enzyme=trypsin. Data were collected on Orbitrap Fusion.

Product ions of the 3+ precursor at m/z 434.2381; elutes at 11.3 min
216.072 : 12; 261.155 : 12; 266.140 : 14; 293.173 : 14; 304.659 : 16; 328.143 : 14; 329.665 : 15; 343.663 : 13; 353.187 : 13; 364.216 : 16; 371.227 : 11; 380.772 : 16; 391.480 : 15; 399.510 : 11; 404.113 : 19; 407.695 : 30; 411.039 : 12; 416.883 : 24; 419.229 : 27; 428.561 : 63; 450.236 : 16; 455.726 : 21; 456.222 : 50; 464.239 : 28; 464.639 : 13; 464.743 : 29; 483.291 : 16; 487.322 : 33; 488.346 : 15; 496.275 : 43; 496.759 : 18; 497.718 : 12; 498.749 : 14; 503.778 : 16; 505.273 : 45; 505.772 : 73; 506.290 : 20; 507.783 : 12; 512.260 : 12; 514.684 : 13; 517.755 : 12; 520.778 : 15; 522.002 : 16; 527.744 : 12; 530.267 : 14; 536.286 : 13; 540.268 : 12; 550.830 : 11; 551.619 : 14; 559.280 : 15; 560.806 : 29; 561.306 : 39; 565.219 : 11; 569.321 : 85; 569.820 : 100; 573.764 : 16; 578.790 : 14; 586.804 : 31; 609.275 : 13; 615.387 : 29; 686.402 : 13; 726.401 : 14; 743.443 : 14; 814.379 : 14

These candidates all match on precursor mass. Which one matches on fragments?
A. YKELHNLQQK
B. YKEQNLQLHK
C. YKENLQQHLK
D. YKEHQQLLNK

Option: D; peptide: YKEHQQLLNK. Compare the matched b and y ions: 2 for A, 2 for B, 2 for C and 11 for D.

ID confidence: secure
Fragment ions: 261.16 y2+ +NK, 487.32 y4+ +LL, 615.39 y5+ +Q, 743.44 y6+ +Q, 505.27 y8++ +EH, 569.32 y9++ +K, 343.66 b5++, 814.38 b6+ +Q, 407.70 b6++, 464.24 b7++ +L, 520.78 b8++ +L, 496.76 y8-NH3++, 560.81 y9-NH3++, 455.73 b7-NH3++, 512.26 b8-NH3++, 428.56 precursor-NH3+++, 483.29 QQLL internal, 464.74 b7++ iso1, 561.31 y9-NH3++ iso1, 569.82 y9++ iso1